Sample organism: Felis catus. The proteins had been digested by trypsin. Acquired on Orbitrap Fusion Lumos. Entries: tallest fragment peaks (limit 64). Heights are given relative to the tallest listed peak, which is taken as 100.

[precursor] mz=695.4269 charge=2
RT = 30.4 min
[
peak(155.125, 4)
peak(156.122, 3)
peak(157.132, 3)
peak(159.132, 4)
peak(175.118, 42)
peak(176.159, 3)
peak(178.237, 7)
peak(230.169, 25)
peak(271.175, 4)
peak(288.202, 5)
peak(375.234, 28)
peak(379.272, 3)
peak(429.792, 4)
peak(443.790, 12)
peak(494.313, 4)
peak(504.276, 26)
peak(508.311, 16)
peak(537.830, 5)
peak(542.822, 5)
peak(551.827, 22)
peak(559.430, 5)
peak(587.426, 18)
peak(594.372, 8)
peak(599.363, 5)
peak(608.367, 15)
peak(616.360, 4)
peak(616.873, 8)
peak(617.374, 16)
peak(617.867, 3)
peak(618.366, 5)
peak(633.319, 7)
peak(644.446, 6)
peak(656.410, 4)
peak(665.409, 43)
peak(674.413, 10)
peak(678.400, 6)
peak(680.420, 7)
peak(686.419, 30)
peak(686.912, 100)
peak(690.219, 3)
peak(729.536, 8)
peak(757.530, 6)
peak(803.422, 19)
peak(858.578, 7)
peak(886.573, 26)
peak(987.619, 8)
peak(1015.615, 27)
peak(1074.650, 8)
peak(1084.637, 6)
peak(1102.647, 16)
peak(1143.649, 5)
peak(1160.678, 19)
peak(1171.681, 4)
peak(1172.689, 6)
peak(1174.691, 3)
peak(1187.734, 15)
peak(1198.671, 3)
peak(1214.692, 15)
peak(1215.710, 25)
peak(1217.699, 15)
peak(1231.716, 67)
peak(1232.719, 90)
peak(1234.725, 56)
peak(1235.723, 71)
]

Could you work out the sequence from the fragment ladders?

Converting the precursor at m/z 695.4269 (2+) to neutral mass gives 1388.839 Da.

y ladder, read from the C-terminal end, beginning with water plus a proton (19.018):
y1 175.118: +156.100 = R
y2 288.202: +113.084 = L/I
y3 375.234: +87.032 = S
y4 504.276: +129.042 = E
y5 633.319: +129.043 = E
y7 803.422: +170.103 = tentatively A + V, or G + L/I, order unknown
The gap from the last y ion to the whole peptide (MH+) is 586.42, which corresponds to K(+229.16) with the terminal +229.16

b series, read from the N-terminus, beginning at a proton (1.007):
b1 587.426: +586.419 = K(+229.16) with the terminal +229.16
b2 644.446: +57.020 = G
b3 757.530: +113.084 = L/I
b4 886.573: +129.043 = E
b5 1015.615: +129.042 = E
b6 1102.647: +87.032 = S
From the last b ion to the whole peptide (MH+, less water): 269.19 = tentatively L/I + R, order unknown

The peptide in the match is [TMT6plex]-K[TMT6plex]GIEESLR, at 1388.839 Da by calculation. The ladders do not distinguish L from I.

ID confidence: 0.99
Annotation: 686.91 -> prec-NH3++ | 175.12 -> y1 | 686.42 -> prec-H2O++ | 375.23 -> y3 | 1015.62 -> b5 | 504.28 -> y4 | 886.57 -> b4 | 230.17 -> cleaved tag | 551.83 -> b6++ | 803.42 -> y7 | 587.43 -> b1 | 1102.65 -> b6 | 508.31 -> b5++ | 608.37 -> b7++ | 443.79 -> b4++ | 1074.65 -> a6 | 729.54 -> a3 | 987.62 -> a5 | 633.32 -> y5 | 858.58 -> a4 | 757.53 -> b3 | 1084.64 -> b6-H2O | 644.45 -> b2 | 542.82 -> b6-H2O++ | 559.43 -> a1 | 599.36 -> b7-H2O++ | 288.20 -> y2 | 271.18 -> y2-NH3